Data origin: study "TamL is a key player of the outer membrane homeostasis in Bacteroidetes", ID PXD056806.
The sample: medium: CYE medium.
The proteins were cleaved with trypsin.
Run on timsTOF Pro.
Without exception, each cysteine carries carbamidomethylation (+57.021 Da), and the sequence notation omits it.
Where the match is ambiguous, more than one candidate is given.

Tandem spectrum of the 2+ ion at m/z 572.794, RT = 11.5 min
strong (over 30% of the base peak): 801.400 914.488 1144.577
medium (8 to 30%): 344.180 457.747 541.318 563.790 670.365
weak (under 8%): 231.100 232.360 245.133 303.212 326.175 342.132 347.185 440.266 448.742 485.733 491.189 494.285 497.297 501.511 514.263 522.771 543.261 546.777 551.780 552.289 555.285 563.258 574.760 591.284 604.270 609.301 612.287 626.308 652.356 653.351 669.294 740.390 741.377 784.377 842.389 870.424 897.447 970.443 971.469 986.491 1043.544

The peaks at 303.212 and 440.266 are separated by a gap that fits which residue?
Gap 137.054: histidine (H), residue mass 137.059.

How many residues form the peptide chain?
9 residues long.

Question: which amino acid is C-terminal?
Arginine, written R.

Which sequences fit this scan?
TELMETHKR
Assignment confidence: 99%

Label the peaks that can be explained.
231.10 (b2), 245.13 (LM internal), 303.21 (y2), 326.18 (b3-18), 344.18 (b3), 440.27 (y3), 448.74 (y7-18^2), 457.75 (y7^2), 485.73 (b8^2), 541.32 (y4), 563.79 (precursor-18^2), 604.27 (b5), 652.36 (y5-18), 670.37 (y5), 784.38 (y6-17), 801.40 (y6), 897.45 (y7-17), 914.49 (y7), 1043.54 (y8), 1144.58 (precursor)